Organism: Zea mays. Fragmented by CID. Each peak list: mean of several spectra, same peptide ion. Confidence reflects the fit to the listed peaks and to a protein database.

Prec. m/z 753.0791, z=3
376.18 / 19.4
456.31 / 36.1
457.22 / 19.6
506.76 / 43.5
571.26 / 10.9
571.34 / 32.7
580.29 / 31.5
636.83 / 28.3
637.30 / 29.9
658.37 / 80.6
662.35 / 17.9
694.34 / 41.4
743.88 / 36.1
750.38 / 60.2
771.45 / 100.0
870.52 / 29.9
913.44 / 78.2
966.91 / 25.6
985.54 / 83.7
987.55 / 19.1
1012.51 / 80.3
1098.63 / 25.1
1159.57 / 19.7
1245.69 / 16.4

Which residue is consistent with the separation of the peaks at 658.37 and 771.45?
The gap comes to 113.08. The residue that fits is leucine or isoleucine (L/I), residue mass 113.08.

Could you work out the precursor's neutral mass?
Subtract 1.00728 from the m/z and multiply the result by 3: 2256.215 Da.

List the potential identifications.
1) RGGPPGDLYVFIDVLSDPVLK [firm, 99%]

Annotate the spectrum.
376.18 [int. FID], 456.31 [y4], 457.22 [b9(2+)], 506.76 [b10(2+)], 571.34 [y5], 580.29 [b11(2+)], 636.83 [b12(2+)], 637.30 [b7], 658.37 [y6], 694.34 [b13(2+)], 743.88 [b14(2+)], 750.38 [b8], 771.45 [y7], 870.52 [y8], 913.44 [b9], 985.54 [y9], 1012.51 [b10], 1098.63 [y10], 1159.57 [b11], 1245.69 [y11]

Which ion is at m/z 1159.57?
What appears at m/z 1159.57 is b11, namely the first 11 residues (RGGPPGDLYVF), charge 1+.